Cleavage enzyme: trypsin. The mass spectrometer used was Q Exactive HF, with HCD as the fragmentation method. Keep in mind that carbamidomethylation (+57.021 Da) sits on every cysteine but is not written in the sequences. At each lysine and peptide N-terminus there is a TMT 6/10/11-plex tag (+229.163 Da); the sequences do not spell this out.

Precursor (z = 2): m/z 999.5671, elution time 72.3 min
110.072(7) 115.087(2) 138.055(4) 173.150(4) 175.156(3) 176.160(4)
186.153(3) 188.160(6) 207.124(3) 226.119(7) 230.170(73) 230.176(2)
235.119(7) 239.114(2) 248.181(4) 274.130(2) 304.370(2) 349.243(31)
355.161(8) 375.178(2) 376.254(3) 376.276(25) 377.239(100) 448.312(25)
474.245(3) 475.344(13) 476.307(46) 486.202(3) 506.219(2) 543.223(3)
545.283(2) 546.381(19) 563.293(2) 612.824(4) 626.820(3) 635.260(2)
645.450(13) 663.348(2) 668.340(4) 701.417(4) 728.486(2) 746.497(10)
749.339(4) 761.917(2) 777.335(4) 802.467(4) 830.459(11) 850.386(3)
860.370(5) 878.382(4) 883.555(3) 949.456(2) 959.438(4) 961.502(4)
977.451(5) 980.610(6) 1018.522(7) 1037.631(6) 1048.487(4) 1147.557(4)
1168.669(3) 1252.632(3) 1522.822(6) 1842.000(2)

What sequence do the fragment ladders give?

Precursor m/z = 999.5671, charge = 2+, neutral mass = 1997.120 Da.

Stepping through the y ions from the C-terminus, beginning from water plus a proton (19.018):
y1 376.276: +357.258 = K(+229.16)
y2 475.344: +99.068 = V
y3 546.381: +71.037 = A
y4 645.450: +99.069 = V
y5 746.497: +101.047 = T
y6 883.555: +137.058 = H
y7 980.610: +97.055 = P
y8 1037.631: +57.021 = G
y9 1168.669: +131.038 = M
y? 1522.822: +354.153 = an unassigned stretch
Step from the final y ion to the whole peptide (MH+): 475.30 = possibly F + V, after taking off the terminal +229.16 (order not shown)

b series, N-terminal end first, starting from the mass of a proton (1.007):
b1 377.239: +376.232 = F with the terminal +229.16
b2 476.307: +99.068 = V
b4 701.417: +225.110 = possibly P + Q (order not shown)
b5 830.459: +129.042 = E
b6 961.502: +131.043 = M
b7 1018.522: +57.020 = G
b9 1252.632: +234.110 = possibly A + Y, or F + S, or H + P (order not shown)

So far the sequence reads FV[gap 225.110]EMGPHTVAVK, with masses in place of the unread parts.

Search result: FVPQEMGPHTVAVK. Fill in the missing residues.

225.110 Da is PQ, whose residues add up to 225.111.
Whole peptide: calculated 1997.117 Da, measured 1997.120.

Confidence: near certain
Peak labels:
ion	m/z
b1	377.239
tag ion	230.170
b2	476.307
a1	349.243
y1	376.276
a2	448.312
y3	546.381
y2	475.344
y4	645.450
b5	830.459
y5	746.497
internal-PQE	355.161
Imm-H	110.072
internal-PH	235.119
internal-PQ	226.119
b7	1018.522
y7	980.610
y12	1522.822
y8	1037.631
b10-H2O²⁺	668.340
b6	961.502
b4	701.417
a5	802.467
b9²⁺	626.820
y9	1168.669
internal-PQEMG	543.223
internal-PQEM	486.202
internal-PH-CO	207.124
y6	883.555
b9	1252.632
internal-HT	239.114
y12²⁺	761.917
y5-H2O	728.486